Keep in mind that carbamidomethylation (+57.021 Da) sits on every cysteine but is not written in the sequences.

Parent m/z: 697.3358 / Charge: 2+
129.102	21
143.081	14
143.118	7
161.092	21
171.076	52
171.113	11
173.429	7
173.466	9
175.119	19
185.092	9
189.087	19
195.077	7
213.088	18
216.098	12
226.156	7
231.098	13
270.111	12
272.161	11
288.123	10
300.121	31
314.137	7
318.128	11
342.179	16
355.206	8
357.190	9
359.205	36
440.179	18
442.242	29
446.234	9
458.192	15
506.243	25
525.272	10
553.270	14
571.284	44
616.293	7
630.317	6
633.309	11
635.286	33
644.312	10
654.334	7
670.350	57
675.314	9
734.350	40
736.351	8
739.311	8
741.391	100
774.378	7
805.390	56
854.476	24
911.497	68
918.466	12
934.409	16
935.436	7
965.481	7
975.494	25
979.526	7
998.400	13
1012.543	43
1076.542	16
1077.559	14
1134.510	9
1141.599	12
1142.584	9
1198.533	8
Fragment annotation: 175.119 y1 | 359.205 y3 | 506.243 y4 | 635.286 y5 | 734.350 y6 | 805.390 y7 | 918.466 y8 | 975.494 y9 | 1076.542 y10 | 189.087 b2 | 318.128 b3 | 342.179 y3-NH3 | 442.242 y4-CH4SO | 571.284 y5-CH4SO | 670.350 y6-CH4SO | 854.476 y8-CH4SO | 911.497 y9-CH4SO | 1012.543 y10-CH4SO | 171.076 b2-H2O | 300.121 b3-H2O | 458.192 b5-H2O | 741.391 b8-H2O | 161.092 a2 | 143.118 GL-CO internal | 171.113 GL internal | 185.092 PS internal | 213.088 TE-H2O internal | 231.098 TE internal | 272.161 TGL internal
Possible peptides:
1) STETGLAVEM(ox)PSR (almost certain, 99%)
Precursor error: +1.1 ppm | Backbone bonds with an ion: 10 of 12 | Protein's organism: Mus musculus | Measured neutral mass: 1392.657 Da

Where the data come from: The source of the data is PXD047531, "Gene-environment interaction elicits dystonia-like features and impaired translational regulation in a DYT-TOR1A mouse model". The sample was obtained from Mus musculus. Conditions of this sample: material: cerebral cortex; treatment: naive (no nerve injury); fraction: 5. Protein digestion was performed with trypsin. Instrument: Orbitrap Fusion, HCD.